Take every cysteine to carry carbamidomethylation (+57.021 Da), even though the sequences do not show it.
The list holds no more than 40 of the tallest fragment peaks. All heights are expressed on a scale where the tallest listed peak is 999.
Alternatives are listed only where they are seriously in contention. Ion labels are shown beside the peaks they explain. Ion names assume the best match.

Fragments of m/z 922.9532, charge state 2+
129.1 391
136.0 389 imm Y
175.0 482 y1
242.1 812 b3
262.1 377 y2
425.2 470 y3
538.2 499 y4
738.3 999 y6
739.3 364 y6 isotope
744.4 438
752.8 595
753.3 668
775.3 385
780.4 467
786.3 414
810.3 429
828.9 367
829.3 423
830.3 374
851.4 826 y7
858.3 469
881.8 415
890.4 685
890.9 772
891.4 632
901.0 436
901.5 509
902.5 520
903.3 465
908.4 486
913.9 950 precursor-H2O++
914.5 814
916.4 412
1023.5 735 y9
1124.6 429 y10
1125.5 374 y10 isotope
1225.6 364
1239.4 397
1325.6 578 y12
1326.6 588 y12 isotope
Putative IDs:
#1 AVAMM[+15.9949]SNTTAIAELYSR (0.70)
#2 AVAM[+15.9949]MSNTTAIAELYSR (0.30)

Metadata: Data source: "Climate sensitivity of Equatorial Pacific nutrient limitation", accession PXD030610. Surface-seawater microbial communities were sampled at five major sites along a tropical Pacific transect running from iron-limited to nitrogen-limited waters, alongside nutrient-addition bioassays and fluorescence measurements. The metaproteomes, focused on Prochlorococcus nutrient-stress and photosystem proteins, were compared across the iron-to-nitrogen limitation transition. The sample: organism: marine plankton community; material: filtered near-surface seawater particles. The peptides result from digestion with trypsin. MS/MS acquired on Orbitrap Fusion. Fragment m/z values are accurate only to about 0.5.